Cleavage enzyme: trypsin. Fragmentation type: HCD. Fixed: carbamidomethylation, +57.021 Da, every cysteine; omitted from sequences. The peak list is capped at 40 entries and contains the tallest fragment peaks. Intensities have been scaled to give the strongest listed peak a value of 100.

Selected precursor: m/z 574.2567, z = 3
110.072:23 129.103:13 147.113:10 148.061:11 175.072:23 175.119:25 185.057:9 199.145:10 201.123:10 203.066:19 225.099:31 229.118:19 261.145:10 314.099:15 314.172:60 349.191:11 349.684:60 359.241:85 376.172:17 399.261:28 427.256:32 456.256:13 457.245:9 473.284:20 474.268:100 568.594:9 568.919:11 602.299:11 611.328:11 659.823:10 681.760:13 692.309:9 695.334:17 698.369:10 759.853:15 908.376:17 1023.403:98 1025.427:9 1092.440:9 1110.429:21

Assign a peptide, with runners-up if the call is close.
* DSEADRFSDSHN[Deamidated]ALR (prob. 99%)

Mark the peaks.
y1 175.12 | y3 359.24 | y4 474.27 | y5 611.33 | y6++ 349.68 | y10++ 602.30 | y12++ 695.33 | y13++ 759.85 | b2 203.07 | b8 908.38 | b9 1023.40 | b10 1110.43 | b12++ 681.76 | y4-H2O 456.26 | y4-NH3 457.25 | b2-H2O 185.06 | b3-H2O 314.10 | a2 175.07 | int SH 225.10 | imm H 110.07

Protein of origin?
Nuclear pore membrane glycoprotein 210 (NUP210, Q8TEM1), residues 164 to 178.

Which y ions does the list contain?
y1, y3, y4, y5, y6, y10, y12 and y13.

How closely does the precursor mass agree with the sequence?
The mass error is +2.0 ppm, as the calculated m/z is 574.2556.